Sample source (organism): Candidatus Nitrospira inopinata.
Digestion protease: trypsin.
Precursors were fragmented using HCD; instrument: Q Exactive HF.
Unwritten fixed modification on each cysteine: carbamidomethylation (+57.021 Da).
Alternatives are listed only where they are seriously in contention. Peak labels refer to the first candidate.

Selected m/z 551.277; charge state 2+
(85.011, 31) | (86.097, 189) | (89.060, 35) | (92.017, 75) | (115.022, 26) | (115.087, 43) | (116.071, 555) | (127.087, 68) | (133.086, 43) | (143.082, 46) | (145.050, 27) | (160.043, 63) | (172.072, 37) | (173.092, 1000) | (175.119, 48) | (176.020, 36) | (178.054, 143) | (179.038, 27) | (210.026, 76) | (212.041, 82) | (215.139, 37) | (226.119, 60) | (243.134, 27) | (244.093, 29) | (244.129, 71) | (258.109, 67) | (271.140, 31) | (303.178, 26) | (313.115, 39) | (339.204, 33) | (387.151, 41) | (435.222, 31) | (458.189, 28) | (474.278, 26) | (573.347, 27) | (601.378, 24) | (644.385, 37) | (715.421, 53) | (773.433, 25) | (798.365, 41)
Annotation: y1 +P at 116.071 | y2 +G at 173.092 | b2 +AA at 143.082 | b3 +T at 244.129 | b3-18 at 226.119 | b4-18 at 339.204 | b8-18 at 798.365 | a2 at 115.087 | TL internal at 215.139 | LE internal at 243.134 | DQ internal at 244.093 | imm(L/I) at 86.097
Proposed peptide: AATLEDQSIGP (0.55); or another sequence or form (0.45)